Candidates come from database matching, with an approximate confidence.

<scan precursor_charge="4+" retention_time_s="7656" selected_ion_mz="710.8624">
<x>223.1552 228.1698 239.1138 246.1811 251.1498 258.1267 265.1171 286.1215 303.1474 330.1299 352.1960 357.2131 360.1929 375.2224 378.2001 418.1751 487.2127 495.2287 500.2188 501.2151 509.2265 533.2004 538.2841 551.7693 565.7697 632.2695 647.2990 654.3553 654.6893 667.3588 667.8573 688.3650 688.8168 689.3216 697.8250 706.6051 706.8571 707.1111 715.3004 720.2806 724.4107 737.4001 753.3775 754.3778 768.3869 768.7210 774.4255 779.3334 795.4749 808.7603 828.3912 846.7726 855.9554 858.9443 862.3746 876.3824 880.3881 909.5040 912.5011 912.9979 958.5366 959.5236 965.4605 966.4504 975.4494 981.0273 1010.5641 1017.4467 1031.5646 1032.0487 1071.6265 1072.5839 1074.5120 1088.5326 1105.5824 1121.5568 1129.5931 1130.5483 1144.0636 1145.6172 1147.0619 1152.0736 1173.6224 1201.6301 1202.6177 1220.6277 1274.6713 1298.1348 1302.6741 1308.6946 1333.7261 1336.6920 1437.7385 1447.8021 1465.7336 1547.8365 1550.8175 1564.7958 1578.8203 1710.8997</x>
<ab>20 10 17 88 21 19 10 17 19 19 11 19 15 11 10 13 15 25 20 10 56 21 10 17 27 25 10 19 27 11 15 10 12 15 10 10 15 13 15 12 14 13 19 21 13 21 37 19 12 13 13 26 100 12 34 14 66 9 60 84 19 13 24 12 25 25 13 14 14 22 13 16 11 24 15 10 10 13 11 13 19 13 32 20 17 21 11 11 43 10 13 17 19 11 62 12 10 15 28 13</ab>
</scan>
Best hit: C(+57.02)K(+14.02)DDVFTHLYTLIVRPDNTYEVK
Confidence in the match: low
Close rivals: C(+57.02)KD(+14.02)DVFTHLYTLIVRPDNTYEVK [low]; C(+57.02)KDD(+14.02)VFTHLYTLIVRPDNTYEVK [very low]
Precursor neutral mass: 2839.420 Da
Peaks accounted for (first sequence): 223.1552 = int HL-CO; 228.1698 = y2-H2O; 239.1138 = int TH; 246.1811 = y2; 251.1498 = int HL; 265.1171 = int YT; 286.1215 = b2-NH3; 303.1474 = b2; 330.1299 = int DDV; 352.1960 = int THL; 357.2131 = y3-H2O; 360.1929 = int LYT-H2O; 375.2224 = y3; 378.2001 = int LYT; 418.1751 = b3; 500.2188 = b8-H2O^2; 509.2265 = b8^2; 533.2004 = b4; 538.2841 = y4; 565.7697 = b9^2; 632.2695 = b5; 647.2990 = b10^2; 654.3553 = y16^3; 654.6893 = y16^3 isotope; 667.3588 = y11^2; 667.8573 = y11^2 isotope; 688.8168 = b11-H2O^2; 689.3216 = b11-H2O^2 isotope; 697.8250 = b11^2; 706.6051 = p-NH3^4; 706.8571 = p-NH3^4 isotope; 707.1111 = p-NH3^4 2nd isotope; 720.2806 = int PDNTYE; 753.3775 = y6; 768.3869 = b19^3; 768.7210 = b19^3 isotope; 774.4255 = y13^2; 779.3334 = b6; 846.7726 = y21^3; 855.9554 = y14^2; 862.3746 = b7-H2O; 880.3881 = b7; 912.5011 = y15^2; 912.9979 = y15^2 isotope; 965.4605 = y8; 981.0273 = y16^2; 1017.4467 = b8; 1031.5646 = y17^2; 1121.5568 = y9; 1145.6172 = y19-H2O^2; 1152.0736 = b19^2; 1202.6177 = y10-H2O; 1220.6277 = y10; 1298.1348 = b21^2; 1333.7261 = y11; 1547.8365 = y13; 1710.8997 = y14

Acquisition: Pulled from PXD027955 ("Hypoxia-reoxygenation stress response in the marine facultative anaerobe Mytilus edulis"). The biological source of the sample is Mytilus edulis. Experimental condition: material: digestive gland mitochondria; extract: phosphoprotein enrichment; treatment: hypoxia-reoxygenation (10 min anoxia, 15 min reoxygenation). Digestion was done with trypsin. Instrument used: Q Exactive.